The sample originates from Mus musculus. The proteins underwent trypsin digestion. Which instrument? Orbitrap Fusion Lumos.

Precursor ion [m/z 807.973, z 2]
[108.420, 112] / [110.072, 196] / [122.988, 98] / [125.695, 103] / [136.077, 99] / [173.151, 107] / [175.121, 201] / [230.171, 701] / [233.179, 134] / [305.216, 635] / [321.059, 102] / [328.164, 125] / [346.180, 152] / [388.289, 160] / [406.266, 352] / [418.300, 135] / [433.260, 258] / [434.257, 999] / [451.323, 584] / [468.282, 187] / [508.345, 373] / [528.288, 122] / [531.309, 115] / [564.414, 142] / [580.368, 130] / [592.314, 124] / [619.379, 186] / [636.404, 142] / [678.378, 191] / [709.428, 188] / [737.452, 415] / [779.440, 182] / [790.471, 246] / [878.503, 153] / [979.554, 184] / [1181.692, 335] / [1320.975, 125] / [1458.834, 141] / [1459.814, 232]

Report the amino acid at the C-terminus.
K, lysine.

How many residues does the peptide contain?
Length: 9 residues.

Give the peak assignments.
b1 = 434.257, tag ion = 305.216, y1 = 451.323, y4 = 737.452, y2 = 508.345, a1 = 406.266, y8 = 1181.692, b3 = 678.378, y3-NH3 = 619.379, b6 = 979.554, b4 = 779.440, b5 = 878.503, internal PFT = 346.180, y3 = 636.404, b2 = 531.309

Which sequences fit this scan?
[TMTpro]-EPFTVTQGK[TMTpro]
ID confidence: 0.99